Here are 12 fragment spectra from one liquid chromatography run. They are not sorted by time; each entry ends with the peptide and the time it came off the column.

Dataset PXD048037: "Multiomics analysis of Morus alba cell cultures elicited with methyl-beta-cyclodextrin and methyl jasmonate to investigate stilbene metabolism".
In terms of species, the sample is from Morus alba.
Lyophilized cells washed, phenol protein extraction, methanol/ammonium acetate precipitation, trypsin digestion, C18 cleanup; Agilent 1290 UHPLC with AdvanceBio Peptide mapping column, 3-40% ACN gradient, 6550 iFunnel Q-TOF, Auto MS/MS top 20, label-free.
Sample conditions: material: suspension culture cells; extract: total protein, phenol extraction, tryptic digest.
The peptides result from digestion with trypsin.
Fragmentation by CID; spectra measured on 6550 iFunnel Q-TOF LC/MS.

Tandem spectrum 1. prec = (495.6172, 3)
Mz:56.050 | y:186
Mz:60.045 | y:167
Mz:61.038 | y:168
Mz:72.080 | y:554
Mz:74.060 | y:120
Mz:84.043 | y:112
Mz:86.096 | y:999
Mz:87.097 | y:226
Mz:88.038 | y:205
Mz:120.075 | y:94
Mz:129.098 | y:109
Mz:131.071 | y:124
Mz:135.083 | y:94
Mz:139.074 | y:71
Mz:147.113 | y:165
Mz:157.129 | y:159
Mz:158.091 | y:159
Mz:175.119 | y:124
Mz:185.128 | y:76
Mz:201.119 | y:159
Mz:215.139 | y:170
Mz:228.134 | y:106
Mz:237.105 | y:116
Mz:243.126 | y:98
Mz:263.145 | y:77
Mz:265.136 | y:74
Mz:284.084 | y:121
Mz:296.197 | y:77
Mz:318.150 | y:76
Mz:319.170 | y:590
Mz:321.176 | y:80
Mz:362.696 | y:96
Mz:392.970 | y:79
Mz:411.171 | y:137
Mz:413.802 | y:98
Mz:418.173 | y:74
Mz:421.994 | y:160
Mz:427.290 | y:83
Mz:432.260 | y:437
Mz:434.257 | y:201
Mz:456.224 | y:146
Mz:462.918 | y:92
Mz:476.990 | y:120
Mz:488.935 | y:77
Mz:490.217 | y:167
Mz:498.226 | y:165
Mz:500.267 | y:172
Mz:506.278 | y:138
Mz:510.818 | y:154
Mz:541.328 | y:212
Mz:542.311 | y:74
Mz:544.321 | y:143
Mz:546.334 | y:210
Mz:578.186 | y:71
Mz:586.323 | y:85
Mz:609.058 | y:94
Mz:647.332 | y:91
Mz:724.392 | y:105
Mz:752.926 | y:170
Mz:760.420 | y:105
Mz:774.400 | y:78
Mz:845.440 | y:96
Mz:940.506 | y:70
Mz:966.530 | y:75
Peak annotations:
  175.119 y1
  319.170 y3
  432.260 y4
  774.400 y7
  845.440 y8
  586.323 y11^2
  215.139 b2
  427.290 b4
  541.328 b5
  940.506 b9
  158.091 y1-NH3
  296.197 b3-H2O
  60.045 S immonium
  72.080 V immonium
  74.060 T immonium
  86.096 L/I immonium
  88.038 D immonium
Suggested sequence: LTVLNVADNLISGR
ID confidence: confident
tR = 93.7 min

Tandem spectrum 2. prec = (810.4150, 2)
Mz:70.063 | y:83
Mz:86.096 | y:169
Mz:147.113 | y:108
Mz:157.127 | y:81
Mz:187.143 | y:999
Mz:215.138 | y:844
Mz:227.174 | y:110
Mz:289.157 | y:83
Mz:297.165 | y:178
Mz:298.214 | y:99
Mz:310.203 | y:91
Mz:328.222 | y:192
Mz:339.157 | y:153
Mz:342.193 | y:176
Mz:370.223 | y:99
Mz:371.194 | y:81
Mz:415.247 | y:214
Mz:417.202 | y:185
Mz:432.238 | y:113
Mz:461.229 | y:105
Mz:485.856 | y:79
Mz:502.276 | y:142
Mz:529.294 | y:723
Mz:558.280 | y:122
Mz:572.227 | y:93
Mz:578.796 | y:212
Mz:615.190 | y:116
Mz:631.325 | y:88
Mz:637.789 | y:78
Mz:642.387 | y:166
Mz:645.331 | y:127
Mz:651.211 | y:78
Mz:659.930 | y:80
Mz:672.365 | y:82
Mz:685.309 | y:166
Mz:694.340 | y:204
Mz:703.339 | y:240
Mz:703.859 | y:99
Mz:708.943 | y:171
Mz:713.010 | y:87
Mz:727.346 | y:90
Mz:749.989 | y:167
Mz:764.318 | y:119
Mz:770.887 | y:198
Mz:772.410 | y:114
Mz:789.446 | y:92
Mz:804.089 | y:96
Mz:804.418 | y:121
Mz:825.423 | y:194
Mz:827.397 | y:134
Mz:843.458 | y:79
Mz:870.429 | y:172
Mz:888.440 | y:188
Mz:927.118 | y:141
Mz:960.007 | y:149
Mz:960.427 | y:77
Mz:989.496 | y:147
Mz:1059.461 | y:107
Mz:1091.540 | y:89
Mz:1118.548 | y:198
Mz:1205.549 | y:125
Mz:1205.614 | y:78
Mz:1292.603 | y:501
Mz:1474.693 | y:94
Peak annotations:
  147.113 y1
  432.238 y4
  529.294 y5
  642.387 y6
  888.440 y8
  989.496 y9
  1118.548 y10
  1205.549 y11
  1292.603 y12
  703.339 y13^2
  215.138 b2
  328.222 b3
  415.247 b4
  631.325 b6
  1091.540 b10
  870.429 y8-H2O
  637.789 y12-H2O^2
  694.340 y13-H2O^2
  960.427 b9-H2O
  187.143 a2
  227.174 internal IL
  70.063 P immonium
  86.096 L/I immonium
Suggested sequence: TILSSETMDIPEGVK
ID confidence: confident
tR = 66.3 min

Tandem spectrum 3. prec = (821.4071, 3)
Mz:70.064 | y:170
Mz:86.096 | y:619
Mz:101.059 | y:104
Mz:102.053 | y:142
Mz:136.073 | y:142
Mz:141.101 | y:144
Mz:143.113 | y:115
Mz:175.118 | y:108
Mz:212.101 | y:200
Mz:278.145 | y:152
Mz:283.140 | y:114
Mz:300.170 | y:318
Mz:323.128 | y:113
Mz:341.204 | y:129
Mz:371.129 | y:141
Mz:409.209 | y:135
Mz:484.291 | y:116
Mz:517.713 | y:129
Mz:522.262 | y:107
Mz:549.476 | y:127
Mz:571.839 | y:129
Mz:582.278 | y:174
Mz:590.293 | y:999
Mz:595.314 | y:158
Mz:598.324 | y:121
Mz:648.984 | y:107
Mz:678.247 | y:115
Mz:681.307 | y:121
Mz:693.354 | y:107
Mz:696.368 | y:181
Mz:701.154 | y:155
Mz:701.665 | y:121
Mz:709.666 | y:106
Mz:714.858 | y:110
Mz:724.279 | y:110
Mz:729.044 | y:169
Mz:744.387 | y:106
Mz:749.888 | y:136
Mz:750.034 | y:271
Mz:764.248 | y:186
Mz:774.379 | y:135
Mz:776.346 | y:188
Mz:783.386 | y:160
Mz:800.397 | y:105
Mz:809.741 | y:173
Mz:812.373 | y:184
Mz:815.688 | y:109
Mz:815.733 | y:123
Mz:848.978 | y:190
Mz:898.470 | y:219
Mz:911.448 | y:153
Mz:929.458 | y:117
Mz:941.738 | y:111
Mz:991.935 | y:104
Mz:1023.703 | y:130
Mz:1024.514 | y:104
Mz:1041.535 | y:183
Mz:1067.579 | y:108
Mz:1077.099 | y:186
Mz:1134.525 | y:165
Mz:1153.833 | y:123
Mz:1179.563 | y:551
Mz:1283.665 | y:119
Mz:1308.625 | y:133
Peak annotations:
  175.118 y1
  595.314 y5
  696.368 y6
  783.386 y7
  1179.563 y11
  590.293 y11^2
  1308.625 y12
  300.170 b2
  484.291 b4
  598.324 b5
  800.397 b7
  1041.535 b9
  1283.665 b11
  1024.514 b9-NH3
  815.733 precursor-NH3^3
  212.101 internal PN
  283.140 internal PNA
  70.064 P immonium
  86.096 L/I immonium
  102.053 E immonium
  136.073 Y immonium
Suggested sequence: LWLANSDQLIEPNANSTYSGLR
ID confidence: fairly confident
tR = 83.3 min

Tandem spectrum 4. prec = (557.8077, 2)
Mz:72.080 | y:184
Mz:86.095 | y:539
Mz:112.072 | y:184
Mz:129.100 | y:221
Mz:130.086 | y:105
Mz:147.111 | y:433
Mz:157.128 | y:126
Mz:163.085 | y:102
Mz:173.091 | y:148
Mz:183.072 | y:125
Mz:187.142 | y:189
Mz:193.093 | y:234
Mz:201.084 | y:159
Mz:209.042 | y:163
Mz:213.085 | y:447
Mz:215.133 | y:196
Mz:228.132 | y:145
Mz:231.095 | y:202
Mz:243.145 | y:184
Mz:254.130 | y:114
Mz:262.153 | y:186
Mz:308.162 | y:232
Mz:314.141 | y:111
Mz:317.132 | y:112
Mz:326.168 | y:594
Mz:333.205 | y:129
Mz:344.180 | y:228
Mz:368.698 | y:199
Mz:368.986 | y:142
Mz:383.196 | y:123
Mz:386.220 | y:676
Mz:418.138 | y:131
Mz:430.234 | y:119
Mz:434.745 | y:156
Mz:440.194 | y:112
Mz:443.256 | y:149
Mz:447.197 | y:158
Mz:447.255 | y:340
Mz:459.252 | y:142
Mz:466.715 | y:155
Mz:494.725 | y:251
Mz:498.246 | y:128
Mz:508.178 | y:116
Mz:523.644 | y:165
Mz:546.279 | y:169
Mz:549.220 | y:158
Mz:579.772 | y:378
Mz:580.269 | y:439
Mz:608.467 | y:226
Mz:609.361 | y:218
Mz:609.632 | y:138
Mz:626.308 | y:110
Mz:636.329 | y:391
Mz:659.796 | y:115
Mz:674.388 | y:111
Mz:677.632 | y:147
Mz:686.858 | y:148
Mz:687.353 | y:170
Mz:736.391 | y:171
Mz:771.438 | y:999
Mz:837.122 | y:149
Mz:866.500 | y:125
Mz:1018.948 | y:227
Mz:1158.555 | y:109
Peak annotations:
  147.111 y1
  447.255 y4
  674.388 y7
  771.438 y8
  386.220 y8^2
  231.095 b2
  344.180 b3
  498.246 b5
  129.100 y1-H2O
  130.086 y1-NH3
  243.145 y2-H2O
  430.234 y4-NH3
  866.500 y9-H2O
  213.085 b2-H2O
  326.168 b3-H2O
  228.132 internal GGI
  72.080 V immonium
  86.095 L/I immonium
Suggested sequence: ETLPGGISVNK
ID confidence: confident
tR = 45.5 min

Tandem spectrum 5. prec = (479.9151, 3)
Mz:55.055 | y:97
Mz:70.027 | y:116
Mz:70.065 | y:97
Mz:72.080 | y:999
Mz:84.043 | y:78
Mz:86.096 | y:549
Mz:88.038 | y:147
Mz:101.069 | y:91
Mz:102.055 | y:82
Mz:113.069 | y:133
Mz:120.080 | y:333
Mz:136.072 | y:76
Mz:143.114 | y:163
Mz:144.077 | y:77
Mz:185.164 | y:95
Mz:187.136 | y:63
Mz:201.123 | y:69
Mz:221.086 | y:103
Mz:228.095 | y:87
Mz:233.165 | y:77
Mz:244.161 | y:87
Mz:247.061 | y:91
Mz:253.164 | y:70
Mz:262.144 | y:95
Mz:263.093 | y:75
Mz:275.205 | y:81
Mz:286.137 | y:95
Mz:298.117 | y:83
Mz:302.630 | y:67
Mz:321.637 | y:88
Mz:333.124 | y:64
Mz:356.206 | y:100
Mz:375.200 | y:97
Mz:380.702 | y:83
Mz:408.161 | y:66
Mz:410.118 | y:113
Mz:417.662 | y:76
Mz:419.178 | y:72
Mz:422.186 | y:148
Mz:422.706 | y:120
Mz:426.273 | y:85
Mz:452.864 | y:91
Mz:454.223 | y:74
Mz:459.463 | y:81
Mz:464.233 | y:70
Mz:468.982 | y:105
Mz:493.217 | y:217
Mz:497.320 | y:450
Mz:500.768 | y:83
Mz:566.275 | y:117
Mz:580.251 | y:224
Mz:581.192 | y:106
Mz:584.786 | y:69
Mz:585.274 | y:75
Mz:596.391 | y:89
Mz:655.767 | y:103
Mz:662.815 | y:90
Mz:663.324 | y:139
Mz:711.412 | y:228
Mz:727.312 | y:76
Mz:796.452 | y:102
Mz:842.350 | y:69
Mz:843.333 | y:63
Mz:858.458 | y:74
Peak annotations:
  422.186 y3
  493.217 y4
  580.251 y5
  727.312 y6
  842.350 y7
  584.786 y11^2
  497.320 b5
  596.391 b6
  711.412 b7
  356.206 b7^2
  253.164 b2-NH3
  286.137 internal AVD
  72.080 V immonium
  86.096 L/I immonium
  120.080 F immonium
Suggested sequence: RIGVAVDFSAC[+57.0215]SR
ID confidence: confident
tR = 49.4 min

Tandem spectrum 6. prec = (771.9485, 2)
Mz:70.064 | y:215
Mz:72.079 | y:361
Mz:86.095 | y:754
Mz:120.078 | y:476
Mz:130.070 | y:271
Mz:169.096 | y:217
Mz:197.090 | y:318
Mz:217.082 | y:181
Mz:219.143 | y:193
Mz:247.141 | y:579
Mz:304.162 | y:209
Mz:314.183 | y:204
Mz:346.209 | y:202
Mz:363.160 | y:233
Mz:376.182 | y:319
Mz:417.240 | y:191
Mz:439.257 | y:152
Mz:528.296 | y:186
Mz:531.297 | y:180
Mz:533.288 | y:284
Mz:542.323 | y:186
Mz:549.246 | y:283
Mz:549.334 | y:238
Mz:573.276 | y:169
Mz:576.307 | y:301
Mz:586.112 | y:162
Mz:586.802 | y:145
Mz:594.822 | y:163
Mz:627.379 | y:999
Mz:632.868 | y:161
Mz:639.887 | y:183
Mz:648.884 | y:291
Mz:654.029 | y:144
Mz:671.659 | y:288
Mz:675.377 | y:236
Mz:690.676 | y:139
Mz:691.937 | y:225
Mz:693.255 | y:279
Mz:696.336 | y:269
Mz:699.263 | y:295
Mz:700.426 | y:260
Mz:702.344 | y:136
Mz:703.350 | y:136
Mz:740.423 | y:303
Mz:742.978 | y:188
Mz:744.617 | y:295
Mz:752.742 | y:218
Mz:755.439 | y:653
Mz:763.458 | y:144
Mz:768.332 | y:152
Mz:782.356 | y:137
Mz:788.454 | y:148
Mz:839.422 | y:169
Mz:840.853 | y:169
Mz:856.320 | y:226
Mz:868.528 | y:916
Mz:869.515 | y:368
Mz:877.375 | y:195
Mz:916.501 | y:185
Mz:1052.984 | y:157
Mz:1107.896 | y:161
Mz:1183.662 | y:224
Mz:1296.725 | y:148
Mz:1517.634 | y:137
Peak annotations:
  304.162 y2
  417.240 y3
  627.379 y5
  755.439 y6
  868.528 y7
  1183.662 y10
  648.884 y11^2
  247.141 b2
  576.307 b5
  675.377 b6
  788.454 b7
  916.501 b8
  639.887 y11-H2O^2
  217.082 internal DT
  70.064 P immonium
  72.079 V immonium
  86.095 L/I immonium
  120.078 F immonium
Suggested sequence: VFIDTVLQPLIER
ID confidence: confident
tR = 99.3 min

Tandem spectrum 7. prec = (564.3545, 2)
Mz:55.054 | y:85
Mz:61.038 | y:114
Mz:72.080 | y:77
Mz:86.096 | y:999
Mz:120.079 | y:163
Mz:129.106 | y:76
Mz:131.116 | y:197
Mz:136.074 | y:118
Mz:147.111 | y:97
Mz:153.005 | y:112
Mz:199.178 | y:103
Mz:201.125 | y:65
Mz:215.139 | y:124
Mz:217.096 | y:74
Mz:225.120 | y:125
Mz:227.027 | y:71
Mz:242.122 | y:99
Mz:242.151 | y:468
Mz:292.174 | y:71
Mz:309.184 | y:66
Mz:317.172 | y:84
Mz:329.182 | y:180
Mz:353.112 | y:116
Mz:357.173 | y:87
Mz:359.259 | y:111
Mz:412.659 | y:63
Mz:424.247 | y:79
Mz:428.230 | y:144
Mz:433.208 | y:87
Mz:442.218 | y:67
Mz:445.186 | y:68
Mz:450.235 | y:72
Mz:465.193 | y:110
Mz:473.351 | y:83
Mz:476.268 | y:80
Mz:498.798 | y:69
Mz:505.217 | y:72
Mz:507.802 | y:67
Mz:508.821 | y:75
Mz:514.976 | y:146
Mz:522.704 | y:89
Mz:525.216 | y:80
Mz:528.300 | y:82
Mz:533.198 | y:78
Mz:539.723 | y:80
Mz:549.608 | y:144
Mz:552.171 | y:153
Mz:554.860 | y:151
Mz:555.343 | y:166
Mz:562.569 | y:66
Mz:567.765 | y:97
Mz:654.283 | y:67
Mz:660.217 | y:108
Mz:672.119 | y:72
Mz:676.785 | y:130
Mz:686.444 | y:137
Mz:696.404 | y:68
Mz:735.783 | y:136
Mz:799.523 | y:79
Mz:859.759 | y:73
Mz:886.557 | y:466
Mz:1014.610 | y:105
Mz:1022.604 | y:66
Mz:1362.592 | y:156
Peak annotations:
  147.111 y1
  359.259 y3
  686.444 y6
  799.523 y7
  886.557 y8
  1014.610 y9
  507.802 y9^2
  242.151 b2
  329.182 b3
  498.798 y9-H2O^2
  225.120 b2-NH3
  424.247 b4-H2O
  555.343 precursor-H2O^2
  72.080 V immonium
  86.096 L/I immonium
Suggested sequence: IQSLVDLLVK
ID confidence: confident
tR = 89.0 min

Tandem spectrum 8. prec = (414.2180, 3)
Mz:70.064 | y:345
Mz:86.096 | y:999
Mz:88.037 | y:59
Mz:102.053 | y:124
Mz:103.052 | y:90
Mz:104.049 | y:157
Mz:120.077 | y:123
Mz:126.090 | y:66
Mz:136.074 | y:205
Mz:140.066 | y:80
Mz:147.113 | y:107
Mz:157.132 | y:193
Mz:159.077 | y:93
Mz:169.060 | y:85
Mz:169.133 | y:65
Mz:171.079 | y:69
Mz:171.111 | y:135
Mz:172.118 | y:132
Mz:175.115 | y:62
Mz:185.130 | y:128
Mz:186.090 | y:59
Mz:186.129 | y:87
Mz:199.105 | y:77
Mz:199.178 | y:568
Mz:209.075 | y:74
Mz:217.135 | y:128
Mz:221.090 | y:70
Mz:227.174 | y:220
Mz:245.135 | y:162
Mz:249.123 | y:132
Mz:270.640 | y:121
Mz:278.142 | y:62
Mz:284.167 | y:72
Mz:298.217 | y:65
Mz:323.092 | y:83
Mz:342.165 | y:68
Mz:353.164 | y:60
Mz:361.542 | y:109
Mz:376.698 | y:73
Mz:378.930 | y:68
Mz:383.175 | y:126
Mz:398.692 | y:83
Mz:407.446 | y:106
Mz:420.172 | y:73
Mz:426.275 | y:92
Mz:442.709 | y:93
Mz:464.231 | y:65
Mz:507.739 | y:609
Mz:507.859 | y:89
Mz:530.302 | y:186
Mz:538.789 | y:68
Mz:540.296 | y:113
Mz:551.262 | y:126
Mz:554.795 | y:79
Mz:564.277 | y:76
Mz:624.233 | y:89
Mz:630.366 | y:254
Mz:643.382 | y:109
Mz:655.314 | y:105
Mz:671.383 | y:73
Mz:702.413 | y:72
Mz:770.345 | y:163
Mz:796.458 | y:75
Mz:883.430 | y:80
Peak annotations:
  147.113 y1
  284.167 y2
  540.296 y5
  655.314 y6
  770.345 y7
  883.430 y8
  507.739 y9^2
  564.277 y10^2
  227.174 b2
  199.178 a2
  86.096 L/I immonium
Suggested sequence: LIMLDDAGQHK
ID confidence: confident
tR = 42.1 min

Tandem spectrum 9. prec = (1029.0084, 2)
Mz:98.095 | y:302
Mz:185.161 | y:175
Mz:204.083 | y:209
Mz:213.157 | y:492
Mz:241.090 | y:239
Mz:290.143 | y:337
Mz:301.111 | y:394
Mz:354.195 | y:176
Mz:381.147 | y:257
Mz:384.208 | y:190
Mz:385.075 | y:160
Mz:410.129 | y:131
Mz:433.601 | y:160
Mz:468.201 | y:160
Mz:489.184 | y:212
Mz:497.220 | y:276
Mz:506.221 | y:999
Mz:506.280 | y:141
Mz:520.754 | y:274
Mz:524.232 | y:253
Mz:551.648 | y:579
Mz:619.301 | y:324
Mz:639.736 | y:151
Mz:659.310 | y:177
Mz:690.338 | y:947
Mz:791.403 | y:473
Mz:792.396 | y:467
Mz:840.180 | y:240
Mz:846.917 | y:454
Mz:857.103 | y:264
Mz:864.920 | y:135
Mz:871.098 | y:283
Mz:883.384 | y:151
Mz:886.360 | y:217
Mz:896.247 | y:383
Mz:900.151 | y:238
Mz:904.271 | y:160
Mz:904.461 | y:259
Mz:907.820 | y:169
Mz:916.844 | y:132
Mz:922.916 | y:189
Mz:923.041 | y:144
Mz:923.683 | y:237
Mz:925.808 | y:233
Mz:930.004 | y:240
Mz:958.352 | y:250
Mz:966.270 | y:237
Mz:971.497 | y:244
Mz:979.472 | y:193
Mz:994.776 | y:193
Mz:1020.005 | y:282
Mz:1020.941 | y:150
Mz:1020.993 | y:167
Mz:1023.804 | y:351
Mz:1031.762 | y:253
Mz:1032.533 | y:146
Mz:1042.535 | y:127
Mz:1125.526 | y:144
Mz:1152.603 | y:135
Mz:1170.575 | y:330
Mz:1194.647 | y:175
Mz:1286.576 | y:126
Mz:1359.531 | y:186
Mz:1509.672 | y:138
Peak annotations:
  290.143 y2
  506.221 y4
  619.301 y5
  690.338 y6
  791.403 y7
  904.461 y8
  1170.575 y10
  922.916 y16^2
  979.472 y17^2
  213.157 b2
  659.310 b6
  489.184 y4-NH3
  185.161 a2
  1020.005 precursor-H2O^2
Suggested sequence: VLSTEEIDEHLTAISERD
ID confidence: confident
tR = 68.1 min

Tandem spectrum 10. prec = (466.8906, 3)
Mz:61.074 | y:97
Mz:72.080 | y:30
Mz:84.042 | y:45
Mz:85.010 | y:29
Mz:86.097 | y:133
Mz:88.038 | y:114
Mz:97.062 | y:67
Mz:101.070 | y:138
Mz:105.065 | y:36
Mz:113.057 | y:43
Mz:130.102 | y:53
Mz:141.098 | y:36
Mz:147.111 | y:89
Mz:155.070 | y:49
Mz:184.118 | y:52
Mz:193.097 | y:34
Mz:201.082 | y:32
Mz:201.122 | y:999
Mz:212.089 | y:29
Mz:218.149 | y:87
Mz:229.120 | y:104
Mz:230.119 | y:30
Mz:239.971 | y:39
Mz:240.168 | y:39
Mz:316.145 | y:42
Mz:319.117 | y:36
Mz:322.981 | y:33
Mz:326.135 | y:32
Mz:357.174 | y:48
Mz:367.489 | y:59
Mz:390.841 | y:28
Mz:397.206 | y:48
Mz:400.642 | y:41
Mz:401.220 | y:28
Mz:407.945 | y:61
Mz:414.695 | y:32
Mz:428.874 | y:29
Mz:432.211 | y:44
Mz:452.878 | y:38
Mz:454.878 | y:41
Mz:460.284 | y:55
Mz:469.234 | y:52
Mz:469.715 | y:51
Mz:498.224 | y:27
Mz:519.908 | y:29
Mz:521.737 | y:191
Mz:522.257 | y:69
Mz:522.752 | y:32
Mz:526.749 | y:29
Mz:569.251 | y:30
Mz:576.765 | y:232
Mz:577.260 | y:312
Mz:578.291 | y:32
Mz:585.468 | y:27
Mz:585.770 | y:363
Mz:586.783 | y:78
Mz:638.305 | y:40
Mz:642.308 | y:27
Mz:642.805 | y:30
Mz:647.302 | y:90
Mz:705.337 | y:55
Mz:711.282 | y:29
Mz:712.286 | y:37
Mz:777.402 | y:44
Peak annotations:
  147.111 y1
  218.149 y2
  460.284 y4
  521.737 y9^2
  585.770 y10^2
  642.308 y11^2
  229.120 b2
  357.174 b3
  469.715 y8-NH3^2
  576.765 y10-H2O^2
  577.260 y10-NH3^2
  88.038 a1
  201.122 a2
  86.097 L/I immonium
  101.070 Q immonium
  642.805 y11^2 13C
Suggested sequence: DIQSQHDDLEAK
ID confidence: fairly confident
tR = 20.2 min

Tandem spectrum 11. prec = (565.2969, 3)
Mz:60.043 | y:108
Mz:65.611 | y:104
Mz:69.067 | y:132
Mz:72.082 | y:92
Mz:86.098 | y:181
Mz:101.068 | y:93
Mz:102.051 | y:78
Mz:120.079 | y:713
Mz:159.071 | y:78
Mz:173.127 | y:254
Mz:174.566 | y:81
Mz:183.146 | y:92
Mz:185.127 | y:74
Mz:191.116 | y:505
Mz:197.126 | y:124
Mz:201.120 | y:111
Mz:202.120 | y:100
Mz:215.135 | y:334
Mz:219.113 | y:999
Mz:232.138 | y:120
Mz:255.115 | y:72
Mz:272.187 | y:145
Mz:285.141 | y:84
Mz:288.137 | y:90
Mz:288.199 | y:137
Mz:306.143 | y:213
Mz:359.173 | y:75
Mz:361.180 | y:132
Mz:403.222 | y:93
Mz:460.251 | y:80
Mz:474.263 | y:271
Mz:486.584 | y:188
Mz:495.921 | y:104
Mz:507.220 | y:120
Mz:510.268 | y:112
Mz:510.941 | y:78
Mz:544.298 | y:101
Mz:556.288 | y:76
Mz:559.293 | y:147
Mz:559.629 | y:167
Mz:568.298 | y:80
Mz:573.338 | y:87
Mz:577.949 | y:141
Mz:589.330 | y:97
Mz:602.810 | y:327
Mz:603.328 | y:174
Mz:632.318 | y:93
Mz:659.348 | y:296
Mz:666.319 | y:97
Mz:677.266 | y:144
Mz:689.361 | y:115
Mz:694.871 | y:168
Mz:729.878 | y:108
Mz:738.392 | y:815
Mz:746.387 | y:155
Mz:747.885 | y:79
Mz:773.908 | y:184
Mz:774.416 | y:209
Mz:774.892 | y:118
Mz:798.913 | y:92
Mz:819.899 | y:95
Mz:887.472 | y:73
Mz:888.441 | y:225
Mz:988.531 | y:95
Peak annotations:
  232.138 y2
  361.180 y3
  460.251 y4
  988.531 y9
  559.293 y10^2
  602.810 y11^2
  659.348 y12^2
  694.871 y13^2
  738.392 y14^2
  773.908 y15^2
  219.113 b2
  306.143 b3
  729.878 y14-NH3^2
  288.137 b3-H2O
  359.173 b4-H2O
  191.116 a2
  559.629 precursor-NH3^3
  185.127 internal AI
  60.043 S immonium
  72.082 V immonium
  86.098 L/I immonium
  120.079 F immonium
  774.416 y15^2 13C
Suggested sequence: FASAISETGEIKVEGR
ID confidence: confident
tR = 49.6 min

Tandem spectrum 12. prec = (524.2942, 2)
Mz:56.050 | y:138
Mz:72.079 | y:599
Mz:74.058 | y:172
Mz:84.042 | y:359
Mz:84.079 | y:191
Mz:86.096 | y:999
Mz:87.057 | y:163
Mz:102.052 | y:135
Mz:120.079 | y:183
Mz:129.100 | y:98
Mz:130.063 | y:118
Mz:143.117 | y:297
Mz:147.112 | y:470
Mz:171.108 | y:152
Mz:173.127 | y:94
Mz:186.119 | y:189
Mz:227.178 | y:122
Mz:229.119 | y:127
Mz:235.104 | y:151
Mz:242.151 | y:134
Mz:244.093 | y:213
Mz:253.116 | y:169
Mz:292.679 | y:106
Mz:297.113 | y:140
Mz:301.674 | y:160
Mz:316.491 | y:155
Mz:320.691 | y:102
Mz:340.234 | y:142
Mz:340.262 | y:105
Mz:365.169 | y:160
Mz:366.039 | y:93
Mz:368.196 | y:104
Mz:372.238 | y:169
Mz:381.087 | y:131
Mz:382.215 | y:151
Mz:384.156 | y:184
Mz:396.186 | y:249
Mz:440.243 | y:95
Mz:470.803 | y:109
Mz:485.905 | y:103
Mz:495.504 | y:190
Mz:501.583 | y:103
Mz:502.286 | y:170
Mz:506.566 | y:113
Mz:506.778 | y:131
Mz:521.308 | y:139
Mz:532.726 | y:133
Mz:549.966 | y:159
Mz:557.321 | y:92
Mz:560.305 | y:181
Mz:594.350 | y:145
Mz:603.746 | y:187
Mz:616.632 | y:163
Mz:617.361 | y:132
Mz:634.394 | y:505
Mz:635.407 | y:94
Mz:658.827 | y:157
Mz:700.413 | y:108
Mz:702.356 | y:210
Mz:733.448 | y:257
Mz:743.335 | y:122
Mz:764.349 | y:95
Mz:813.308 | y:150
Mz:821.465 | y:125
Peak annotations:
  147.112 y1
  521.308 y4
  634.394 y5
  733.448 y6
  244.093 b2
  617.361 y5-NH3
  396.186 b4-H2O
  72.079 V immonium
  84.079 K-NH3 immonium
  86.096 L/I immonium
  87.057 N immonium
  120.079 F immonium
Suggested sequence: ENAVLQFVK
ID confidence: confident
tR = 59.9 min